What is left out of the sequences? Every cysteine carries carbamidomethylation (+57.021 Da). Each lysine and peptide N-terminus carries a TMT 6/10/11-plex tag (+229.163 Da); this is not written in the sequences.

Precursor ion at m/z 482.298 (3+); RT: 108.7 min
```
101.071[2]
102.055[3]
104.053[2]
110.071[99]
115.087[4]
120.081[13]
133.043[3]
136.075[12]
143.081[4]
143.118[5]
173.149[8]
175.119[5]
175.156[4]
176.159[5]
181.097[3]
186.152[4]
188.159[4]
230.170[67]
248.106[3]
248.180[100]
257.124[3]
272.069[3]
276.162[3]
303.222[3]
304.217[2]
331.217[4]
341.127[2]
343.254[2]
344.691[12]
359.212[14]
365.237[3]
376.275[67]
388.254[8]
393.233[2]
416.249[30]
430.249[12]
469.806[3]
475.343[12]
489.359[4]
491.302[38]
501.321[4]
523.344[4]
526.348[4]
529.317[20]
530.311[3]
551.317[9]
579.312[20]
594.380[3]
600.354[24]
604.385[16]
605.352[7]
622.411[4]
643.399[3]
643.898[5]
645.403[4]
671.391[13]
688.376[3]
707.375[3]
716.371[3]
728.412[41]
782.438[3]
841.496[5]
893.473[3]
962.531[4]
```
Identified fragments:
376.275: y1+ +K
491.302: y2+ +D
604.385: y3+ +L
359.212: b1+ +E
430.249: b2+ +A
529.317: b3+ +V
600.354: b4+ +A
671.391: b5+ +A
728.412: b6+ +G
841.496: b7+ +L
331.217: a1+
501.321: a3+
643.399: a5+
102.055: immonium E
230.170: intact tag
Best match: EAVAAGLLDK
P(correct): 0.99
Modifications: only the fixed ones | Monoisotopic mass: 1443.8703 Da | Neutral mass: 1443.872 Da | Residues whose order the peaks leave open: none

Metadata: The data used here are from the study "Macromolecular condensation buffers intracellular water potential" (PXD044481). In terms of species, the sample is from Mus musculus. Recorded for this sample: material: primary lung fibroblasts; tmt channels: control, hypoosmotic, hyperosmotic, low temperature, high temperature (duplicates) mixed in one run. Protease: trypsin. Mass spectrometer: Q Exactive. Fragmentation method: HCD.